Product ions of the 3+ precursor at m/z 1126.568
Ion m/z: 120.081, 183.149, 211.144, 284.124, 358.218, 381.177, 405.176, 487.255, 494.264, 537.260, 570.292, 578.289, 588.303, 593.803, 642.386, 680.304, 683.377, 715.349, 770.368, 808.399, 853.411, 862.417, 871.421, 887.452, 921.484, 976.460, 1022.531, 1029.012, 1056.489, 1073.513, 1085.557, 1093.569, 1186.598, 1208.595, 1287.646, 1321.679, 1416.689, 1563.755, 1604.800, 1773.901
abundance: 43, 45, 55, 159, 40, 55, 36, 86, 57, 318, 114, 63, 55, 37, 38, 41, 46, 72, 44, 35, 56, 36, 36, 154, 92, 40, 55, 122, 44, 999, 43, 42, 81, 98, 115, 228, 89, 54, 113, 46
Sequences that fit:
1. AFGEFQKLTADLPGEPLFETIPNFHNTTSR, probability 99%
Modifications: none | Elemental formula: C154H229N39O47 | Explained intensity: 91% | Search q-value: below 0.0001 | Protein match: Aminoglycoside phosphotransferase domain-containing protein (Amuc_0030, B2UL88) | Protein's organism: Akkermansia muciniphila | Residues the ladder does not order: A1-E4, F5-Q6, P13-E15, P16-L17, N26-R30
Fragment matches: 1073.513 = y9, 537.260 = y9^2+, 1321.679 = b12, 284.124 = int. PGE, 887.452 = y15^2+, 1029.012 = y18^2+, 1287.646 = y11, 1604.800 = b15, 1208.595 = b11, 921.484 = b8, 1416.689 = y12, 487.255 = int. EPLF, 1186.598 = y10, 715.349 = y6, 578.289 = y5, 494.264 = int. PGEPL, 588.303 = int. PLFET, 211.144 = int. LP, 381.177 = int. PGEP, 1022.531 = b9, 1563.755 = y13, 1773.901 = y15, 183.149 = int. LP-CO, 1056.489 = y9-NH3, 120.081 = imm F, 1085.557 = y19^2+, 1093.569 = b10, 680.304 = b6, 976.460 = y8, 593.803 = y10^2+, 862.417 = y7, 405.176 = b4, 808.399 = b7

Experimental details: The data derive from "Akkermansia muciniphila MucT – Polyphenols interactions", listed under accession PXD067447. Sample species: Akkermansia muciniphila ATCC BAA-835. Sample details: strain: MucT (ATCC BAA-835); material: cells; medium: basal medium; treatment: vehicle control; time: 21 h. Proteins were subjected to digestion with trypsin. Fragmentation by HCD; spectra measured on Orbitrap Exploris 480.